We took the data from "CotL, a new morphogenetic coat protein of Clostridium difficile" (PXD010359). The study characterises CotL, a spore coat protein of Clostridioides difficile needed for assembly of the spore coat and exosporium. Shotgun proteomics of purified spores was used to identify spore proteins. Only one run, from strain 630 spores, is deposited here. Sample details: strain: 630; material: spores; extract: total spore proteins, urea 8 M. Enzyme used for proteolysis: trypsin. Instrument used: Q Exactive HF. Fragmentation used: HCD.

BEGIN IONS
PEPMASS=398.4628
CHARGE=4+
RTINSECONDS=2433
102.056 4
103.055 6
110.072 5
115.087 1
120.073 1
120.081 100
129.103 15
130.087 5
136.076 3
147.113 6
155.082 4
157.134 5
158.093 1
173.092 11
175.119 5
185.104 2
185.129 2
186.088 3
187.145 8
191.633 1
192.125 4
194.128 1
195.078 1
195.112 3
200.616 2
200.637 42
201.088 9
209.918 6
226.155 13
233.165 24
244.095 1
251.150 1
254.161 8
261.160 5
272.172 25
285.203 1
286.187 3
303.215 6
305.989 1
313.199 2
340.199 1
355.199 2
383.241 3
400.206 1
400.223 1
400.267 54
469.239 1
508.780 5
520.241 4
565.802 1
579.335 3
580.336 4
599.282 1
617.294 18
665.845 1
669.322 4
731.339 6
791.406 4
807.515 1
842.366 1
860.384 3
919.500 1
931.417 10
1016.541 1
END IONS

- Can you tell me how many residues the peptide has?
  Length: 13 residues.

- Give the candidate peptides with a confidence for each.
  FLAENPKEFDPRK
Confidence: 0.99
Close rivals: nothing close

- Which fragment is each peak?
  102.056 E immonium | 120.081 F immonium | 129.103 y1-18 | 130.087 y1-17 | 147.113 y1 | 157.134 internal LA-28 | 173.092 internal AE-28 | 185.129 internal LA | 192.125 y3-17(2+) | 200.637 y3(2+) | 201.088 internal AE | 226.155 internal PK | 233.165 a2 | 244.095 internal EN | 254.161 internal PR | 261.160 b2 | 285.203 y2-18 | 286.187 y2-17 | 303.215 y2 | 340.199 internal NPK | 355.199 internal PKE | 383.241 y3-17 | 400.267 y3 | 469.239 internal ENPK | 508.780 y8(2+) | 520.241 internal KEFD | 565.802 y9(2+) | 617.294 internal PKEFD | 665.845 y11(2+) | 791.406 y6 | 919.500 y7

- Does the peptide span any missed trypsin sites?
  The peptide has 2, after K7 and R12.

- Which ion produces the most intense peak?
  At m/z 120.081: F immonium, corresponding to the immonium ion of phenylalanine.

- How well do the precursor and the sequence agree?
  Theoretical m/z = 398.4623, thus error = +1.2 ppm.

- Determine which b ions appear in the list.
  b2.